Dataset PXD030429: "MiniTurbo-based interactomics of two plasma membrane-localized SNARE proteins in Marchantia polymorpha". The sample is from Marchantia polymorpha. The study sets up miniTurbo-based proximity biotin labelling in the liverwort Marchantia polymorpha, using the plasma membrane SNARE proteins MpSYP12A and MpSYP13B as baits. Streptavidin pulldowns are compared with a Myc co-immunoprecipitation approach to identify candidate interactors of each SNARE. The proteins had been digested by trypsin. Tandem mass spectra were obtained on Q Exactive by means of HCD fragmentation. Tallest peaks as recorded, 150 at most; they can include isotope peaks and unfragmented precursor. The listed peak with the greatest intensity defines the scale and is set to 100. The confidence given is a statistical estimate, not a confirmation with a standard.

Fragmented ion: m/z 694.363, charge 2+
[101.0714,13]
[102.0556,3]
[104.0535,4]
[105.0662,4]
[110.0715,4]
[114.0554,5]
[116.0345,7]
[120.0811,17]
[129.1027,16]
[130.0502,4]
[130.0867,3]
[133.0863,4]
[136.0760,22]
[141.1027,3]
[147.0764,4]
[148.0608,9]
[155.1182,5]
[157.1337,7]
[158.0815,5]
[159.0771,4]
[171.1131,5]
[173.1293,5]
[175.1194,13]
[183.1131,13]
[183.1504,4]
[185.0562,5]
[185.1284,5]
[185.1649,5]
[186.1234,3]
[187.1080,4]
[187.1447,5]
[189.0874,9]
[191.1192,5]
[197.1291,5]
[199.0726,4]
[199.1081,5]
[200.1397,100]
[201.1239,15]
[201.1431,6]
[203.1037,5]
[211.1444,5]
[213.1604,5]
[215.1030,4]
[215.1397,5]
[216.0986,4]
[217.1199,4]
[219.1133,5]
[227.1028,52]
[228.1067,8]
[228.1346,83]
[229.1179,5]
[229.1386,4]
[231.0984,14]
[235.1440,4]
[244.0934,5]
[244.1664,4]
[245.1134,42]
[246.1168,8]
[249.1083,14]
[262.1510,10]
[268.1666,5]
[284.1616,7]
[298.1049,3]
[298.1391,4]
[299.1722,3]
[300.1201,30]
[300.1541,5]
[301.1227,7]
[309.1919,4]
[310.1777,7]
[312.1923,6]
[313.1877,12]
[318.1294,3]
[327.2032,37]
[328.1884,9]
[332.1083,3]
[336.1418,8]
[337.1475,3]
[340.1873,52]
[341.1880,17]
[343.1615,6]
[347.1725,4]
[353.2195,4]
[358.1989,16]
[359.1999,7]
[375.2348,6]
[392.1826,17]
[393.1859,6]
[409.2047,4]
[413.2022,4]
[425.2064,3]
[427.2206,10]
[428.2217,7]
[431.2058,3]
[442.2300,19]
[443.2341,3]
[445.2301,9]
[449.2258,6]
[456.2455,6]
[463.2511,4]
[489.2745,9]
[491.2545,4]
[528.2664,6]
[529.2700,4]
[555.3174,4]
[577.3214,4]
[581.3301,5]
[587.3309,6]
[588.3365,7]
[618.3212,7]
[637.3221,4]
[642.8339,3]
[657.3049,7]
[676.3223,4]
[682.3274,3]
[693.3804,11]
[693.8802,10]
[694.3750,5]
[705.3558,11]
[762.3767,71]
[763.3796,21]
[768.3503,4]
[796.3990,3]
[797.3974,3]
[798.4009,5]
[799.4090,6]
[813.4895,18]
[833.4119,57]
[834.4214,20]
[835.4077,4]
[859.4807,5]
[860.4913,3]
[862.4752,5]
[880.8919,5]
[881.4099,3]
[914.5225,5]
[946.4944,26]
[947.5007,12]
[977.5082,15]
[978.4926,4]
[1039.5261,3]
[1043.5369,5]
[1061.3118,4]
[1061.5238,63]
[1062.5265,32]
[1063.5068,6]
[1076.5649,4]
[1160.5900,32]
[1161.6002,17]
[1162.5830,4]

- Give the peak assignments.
  m/z 175.1194: y1 +R
m/z 262.1510: y2 +S
m/z 375.2348: y3 +I
m/z 489.2745: y4 +N
m/z 618.3212: y5 +E
m/z 705.3558: y6 +S
m/z 762.3767: y7 +G
m/z 833.4119: y8 +A
m/z 946.4944: y9 +L
m/z 1061.5238: y10 +D
m/z 1160.5900: y11 +V
m/z 228.1346: b2 +NL
m/z 327.2032: b3 +V
m/z 442.2300: b4 +D
m/z 555.3174: b5 +L
m/z 309.1919: b3-H2O
m/z 310.1777: b3-NH3
m/z 425.2064: b4-NH3
m/z 200.1397: a2
m/z 157.1337: int(LA-CO)
m/z 173.1293: int(IS-CO)
m/z 183.1131: int(IS-H2O)
m/z 185.1284: int(LA)
m/z 185.1649: int(LV-CO)
m/z 187.1080: int(VD-CO)
m/z 201.1239: int(IS)
m/z 213.1604: int(LV)
m/z 215.1030: int(VD)
m/z 216.0986: int(AGS)
m/z 229.1179: int(DL)
m/z 244.0934: int(EN)
m/z 300.1541: int(DLA)
m/z 328.1884: int(LVD)
m/z 102.0556: imm. E
m/z 201.1431: a2 M+1
m/z 229.1386: b2 M+1
m/z 443.2341: b4 M+1
m/z 763.3796: y7 M+1
m/z 834.4214: y8 M+1
m/z 947.5007: y9 M+1
m/z 1062.5265: y10 M+1
m/z 1161.6002: y11 M+1

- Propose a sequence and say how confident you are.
  NLVDLAGSENISR - 99%